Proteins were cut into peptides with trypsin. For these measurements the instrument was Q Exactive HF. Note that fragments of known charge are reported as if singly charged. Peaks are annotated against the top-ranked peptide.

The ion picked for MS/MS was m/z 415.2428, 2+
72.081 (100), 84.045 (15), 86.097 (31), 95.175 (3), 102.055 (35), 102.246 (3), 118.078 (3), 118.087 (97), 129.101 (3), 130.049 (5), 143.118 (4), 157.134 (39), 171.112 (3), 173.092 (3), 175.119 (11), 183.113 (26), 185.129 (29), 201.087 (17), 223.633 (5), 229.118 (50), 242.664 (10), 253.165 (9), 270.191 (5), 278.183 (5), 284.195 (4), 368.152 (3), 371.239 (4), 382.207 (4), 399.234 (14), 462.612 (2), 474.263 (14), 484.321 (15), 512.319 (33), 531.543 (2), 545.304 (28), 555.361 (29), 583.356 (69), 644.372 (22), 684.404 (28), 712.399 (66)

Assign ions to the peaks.
imm. V: 72.081
imm. E-H2O: 84.045
imm. L/I: 86.097
imm. E: 102.055
y1+: 118.087
int. IA-CO: 157.134
int. AE-CO: 173.092
int. IA: 185.129
int. AE: 201.087
y2-H2O+: 229.118
b2-NH3+: 253.165
b2+: 270.191
a3+: 371.239
b3-NH3+: 382.207
b3+: 399.234
a4+: 484.321
b4+: 512.319
a5+: 555.361
b5+: 583.356
a6+: 684.404
b6+: 712.399

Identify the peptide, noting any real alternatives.
LREIAEV
Probability correct: 95%

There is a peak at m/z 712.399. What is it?
The m/z 712.399 peak is b6+, meaning the first 6 residues (LREIAE), charge 1+.

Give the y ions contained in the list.
y1.